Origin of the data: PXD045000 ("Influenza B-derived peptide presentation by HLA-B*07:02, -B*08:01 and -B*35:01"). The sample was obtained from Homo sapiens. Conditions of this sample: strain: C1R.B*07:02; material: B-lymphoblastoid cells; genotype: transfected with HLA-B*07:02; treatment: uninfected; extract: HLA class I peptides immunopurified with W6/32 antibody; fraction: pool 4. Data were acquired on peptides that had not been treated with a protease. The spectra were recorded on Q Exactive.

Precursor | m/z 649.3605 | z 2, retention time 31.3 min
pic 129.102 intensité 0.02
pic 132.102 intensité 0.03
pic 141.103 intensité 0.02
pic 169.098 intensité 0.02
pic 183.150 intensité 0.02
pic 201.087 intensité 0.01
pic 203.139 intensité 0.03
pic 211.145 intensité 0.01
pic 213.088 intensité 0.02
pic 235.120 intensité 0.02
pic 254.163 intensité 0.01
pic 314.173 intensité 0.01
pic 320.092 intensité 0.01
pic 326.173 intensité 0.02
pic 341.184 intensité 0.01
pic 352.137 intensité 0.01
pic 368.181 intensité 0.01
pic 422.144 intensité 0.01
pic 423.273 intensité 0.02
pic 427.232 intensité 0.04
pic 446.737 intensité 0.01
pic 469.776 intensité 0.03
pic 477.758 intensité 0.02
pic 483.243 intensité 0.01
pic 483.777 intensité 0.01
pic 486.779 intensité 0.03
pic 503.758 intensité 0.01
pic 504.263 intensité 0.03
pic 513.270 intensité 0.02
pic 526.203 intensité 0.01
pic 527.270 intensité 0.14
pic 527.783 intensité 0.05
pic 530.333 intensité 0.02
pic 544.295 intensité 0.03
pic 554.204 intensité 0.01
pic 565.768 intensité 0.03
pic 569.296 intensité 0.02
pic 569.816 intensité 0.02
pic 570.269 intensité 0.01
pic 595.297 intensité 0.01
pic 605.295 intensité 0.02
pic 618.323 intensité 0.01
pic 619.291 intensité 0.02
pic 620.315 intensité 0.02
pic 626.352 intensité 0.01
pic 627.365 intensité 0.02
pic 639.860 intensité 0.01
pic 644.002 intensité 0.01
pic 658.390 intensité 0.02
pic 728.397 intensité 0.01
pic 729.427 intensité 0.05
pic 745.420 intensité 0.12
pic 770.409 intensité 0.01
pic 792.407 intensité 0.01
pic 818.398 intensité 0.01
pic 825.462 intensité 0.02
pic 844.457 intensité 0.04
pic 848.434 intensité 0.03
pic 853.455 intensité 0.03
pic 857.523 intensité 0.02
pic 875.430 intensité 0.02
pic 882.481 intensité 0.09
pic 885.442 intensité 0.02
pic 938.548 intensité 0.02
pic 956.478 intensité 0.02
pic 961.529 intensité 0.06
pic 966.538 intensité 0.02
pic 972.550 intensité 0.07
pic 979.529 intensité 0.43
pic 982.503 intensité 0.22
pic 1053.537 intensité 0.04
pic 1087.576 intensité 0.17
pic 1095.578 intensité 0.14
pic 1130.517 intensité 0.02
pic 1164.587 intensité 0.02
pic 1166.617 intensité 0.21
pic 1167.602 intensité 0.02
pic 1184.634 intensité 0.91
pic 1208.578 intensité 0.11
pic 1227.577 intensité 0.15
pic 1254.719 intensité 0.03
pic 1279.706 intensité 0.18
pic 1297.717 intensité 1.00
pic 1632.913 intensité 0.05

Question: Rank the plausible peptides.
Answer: {"IPDKDRQIEAL": 0.99}

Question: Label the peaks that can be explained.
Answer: 132.10 -> y1, 183.15 -> a2, 203.14 -> y2, 211.15 -> b2, 314.17 -> y3-H2O, 326.17 -> b3, 341.18 -> PDK internal, 427.23 -> b7^2, 483.78 -> b8^2, 486.78 -> y8^2, 544.30 -> y9^2, 569.30 -> b5, 729.43 -> y6, 825.46 -> a7, 844.46 -> y7, 853.46 -> b7, 938.55 -> a8, 966.54 -> b8, 972.55 -> y8, 1087.58 -> y9, 1095.58 -> b9, 1166.62 -> b10, 1167.60 -> y10-NH3, 1184.63 -> y10, 1297.72 -> p

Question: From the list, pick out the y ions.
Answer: y1, y2, y6, y7, y8, y9 and y10.